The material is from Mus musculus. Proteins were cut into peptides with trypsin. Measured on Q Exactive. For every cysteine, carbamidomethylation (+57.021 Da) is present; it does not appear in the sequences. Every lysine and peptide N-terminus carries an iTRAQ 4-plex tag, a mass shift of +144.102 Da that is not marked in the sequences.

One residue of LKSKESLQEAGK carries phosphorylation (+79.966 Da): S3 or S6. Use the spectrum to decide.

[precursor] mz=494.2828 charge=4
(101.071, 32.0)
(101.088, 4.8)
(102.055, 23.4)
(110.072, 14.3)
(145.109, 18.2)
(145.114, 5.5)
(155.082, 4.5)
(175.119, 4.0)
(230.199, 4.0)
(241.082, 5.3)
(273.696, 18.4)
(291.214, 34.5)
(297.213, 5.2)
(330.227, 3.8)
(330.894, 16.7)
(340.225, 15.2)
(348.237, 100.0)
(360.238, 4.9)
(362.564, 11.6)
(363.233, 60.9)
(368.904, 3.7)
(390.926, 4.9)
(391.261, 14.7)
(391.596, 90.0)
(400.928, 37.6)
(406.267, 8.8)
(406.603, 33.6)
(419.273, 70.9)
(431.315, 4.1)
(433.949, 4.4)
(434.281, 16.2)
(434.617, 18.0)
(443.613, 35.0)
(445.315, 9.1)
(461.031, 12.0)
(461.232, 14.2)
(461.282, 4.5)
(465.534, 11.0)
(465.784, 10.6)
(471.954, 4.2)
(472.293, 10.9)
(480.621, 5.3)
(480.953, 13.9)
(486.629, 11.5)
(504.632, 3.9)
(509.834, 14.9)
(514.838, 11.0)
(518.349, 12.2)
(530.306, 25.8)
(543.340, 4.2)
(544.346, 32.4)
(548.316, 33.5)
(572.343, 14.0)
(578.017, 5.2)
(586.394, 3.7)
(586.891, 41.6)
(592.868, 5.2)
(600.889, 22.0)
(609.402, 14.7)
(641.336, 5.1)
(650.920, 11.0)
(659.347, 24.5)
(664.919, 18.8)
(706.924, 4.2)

So it is S6: LKSKES[Phospho]LQEAGK. Checked against b5 3+ at 340.225, b4 2+ at 445.315 and b5 2+ at 509.834: S6 fits, no fit for S3.

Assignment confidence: 98%
Matched peaks:
101.071,imm. Q
102.055,imm. E
145.109,intact tag
230.199,a1
291.214,y1
297.213,b4 3+
330.227,y2-H2O
340.225,b5 3+
348.237,y2
419.273,y3
445.315,b4 2+
509.834,b5 2+
530.306,y4-H2O
544.346,b6-H3PO4 2+
548.316,y4
600.889,b7-H3PO4 2+
659.347,y5-NH3
664.919,b8-H3PO4 2+